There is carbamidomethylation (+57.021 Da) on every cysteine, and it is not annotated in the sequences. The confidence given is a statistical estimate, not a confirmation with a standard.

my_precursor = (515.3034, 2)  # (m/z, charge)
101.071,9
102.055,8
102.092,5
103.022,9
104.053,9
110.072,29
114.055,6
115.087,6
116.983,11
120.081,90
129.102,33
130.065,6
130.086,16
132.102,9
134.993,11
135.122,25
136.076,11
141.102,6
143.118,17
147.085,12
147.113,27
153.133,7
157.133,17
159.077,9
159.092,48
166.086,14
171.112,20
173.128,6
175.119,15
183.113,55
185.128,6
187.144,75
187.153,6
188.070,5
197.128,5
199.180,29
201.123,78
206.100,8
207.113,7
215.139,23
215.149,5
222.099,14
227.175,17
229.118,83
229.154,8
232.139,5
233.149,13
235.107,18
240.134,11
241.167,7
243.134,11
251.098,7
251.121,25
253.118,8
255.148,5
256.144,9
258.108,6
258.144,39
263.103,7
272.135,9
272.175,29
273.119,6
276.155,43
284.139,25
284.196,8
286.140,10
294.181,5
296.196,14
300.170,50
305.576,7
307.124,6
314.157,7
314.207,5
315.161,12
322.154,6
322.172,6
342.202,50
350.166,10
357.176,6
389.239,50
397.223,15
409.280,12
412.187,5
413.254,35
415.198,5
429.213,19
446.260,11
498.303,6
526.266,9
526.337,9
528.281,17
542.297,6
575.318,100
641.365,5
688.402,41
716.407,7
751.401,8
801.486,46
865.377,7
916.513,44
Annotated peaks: y1 (147.113), y2 (276.155), y3 (389.239), y4 (575.318), y5 (688.402), y6 (801.486), y7 (916.513), b2 (229.118), b3 (342.202), b5 (641.365), y1-18 (129.102), y1-17 (130.086), y2-18 (258.144), a2 (201.123), a3 (314.207), LIW internal (413.254), WLE internal (429.213), LIWL internal (526.337), DLIW internal (528.281), IWLE internal (542.297), imm. E (102.055), imm. W (159.092)
Call: LDLIWLEK (prob. 99%)
Elemental formula: C50H80N10O13; Monoisotopic mass: 1028.5906 Da; Intensity explained: 43%; Cleavages seen: 7 of 7; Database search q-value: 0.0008; Termini: one end was not made by the enzyme; Order not fixed by the main ion series: none

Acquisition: The sample was sourced from Mus musculus. Protease for the digest: trypsin. Dissociation method: HCD.